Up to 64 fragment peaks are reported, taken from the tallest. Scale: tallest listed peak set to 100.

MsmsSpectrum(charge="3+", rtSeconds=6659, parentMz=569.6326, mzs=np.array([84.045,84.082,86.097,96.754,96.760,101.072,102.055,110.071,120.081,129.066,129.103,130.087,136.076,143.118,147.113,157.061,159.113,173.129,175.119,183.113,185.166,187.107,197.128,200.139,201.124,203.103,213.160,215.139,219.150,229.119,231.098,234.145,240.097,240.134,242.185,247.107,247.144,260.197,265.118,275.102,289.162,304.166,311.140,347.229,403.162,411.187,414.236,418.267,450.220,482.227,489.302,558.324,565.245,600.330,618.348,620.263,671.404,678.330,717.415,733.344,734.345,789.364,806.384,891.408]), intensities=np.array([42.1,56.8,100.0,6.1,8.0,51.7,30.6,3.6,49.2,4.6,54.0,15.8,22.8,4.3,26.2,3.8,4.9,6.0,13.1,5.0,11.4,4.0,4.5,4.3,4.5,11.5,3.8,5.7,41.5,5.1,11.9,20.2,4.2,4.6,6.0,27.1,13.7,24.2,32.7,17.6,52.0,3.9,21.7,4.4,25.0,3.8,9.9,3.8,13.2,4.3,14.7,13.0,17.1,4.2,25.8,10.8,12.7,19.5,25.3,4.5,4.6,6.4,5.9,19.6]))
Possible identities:
#1 KQLSTLTEQLDSSEK, 99%
Modified residues: none; Share of listed intensity explained: 47%; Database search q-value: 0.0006; Protein match: Uncharacterized protein (TRIADDRAFT_60038, B3S747); Precursor neutral mass: 1705.876 Da
Identified fragments: {"E-H2O immonium": 84.045, "K-NH3 immonium": 84.082, "L/I immonium": 86.097, "Q immonium": 101.072, "E immonium": 102.055, "b2-H2O²⁺": 120.081, "y1-H2O": 129.103, "y1-NH3": 130.087, "y1": 147.113, "b2-NH3": 240.134, "y4": 450.220, "b5": 558.324, "y5": 565.245, "b6": 671.404, "y6": 678.330, "y7-NH3": 789.364, "y7": 806.384}

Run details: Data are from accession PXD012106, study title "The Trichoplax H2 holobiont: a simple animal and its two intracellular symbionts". The sample is from Trichoplax sp. H2. Recorded for this sample: material: whole animals. Proteins were subjected to digestion with trypsin. Acquisition details: instrument Q Exactive, fragmentation HCD.